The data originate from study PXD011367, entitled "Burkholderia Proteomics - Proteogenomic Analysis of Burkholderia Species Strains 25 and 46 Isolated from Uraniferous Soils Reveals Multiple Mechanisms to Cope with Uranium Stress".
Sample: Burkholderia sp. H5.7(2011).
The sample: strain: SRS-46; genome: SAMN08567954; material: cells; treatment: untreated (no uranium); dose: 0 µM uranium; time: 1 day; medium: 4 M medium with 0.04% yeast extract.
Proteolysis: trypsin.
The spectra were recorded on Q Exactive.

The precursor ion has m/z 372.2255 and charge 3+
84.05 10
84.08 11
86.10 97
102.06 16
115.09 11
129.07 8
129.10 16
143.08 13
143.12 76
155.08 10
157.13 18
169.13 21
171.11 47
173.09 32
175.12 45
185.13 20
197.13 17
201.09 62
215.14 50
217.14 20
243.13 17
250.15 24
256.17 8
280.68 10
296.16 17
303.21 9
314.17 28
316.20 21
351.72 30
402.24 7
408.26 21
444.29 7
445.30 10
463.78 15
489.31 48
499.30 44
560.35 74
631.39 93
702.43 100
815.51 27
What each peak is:
imm E-H2O: 84.05
imm K-NH3: 84.08
imm L/I: 86.10
imm E: 102.06
int AA-CO: 115.09
int AA: 143.08
a2: 143.12
int LA-CO: 157.13
b2: 171.11
int AE-CO: 173.09
y1: 175.12
int LA: 185.13
int AE: 201.09
int EL-CO: 215.14
int EL: 243.13
int LAA: 256.17
y5++: 280.68
int AEL-H2O: 296.16
y2: 303.21
int AEL: 314.17
y6++: 316.20
y7++: 351.72
y8++: 408.26
y9-H2O++: 463.78
y4: 489.31
y10-H2O++: 499.30
y5: 560.35
y6: 631.39
y7: 702.43
y8: 815.51
Ranking:
- VAELAAASVKR (confidence 99%)
Theoretical neutral mass: 1113.6506 Da
Mass error: +3.6 ppm
Matched intensity: 88%
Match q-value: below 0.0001
Order taken from the database: V1-A2, S8-V9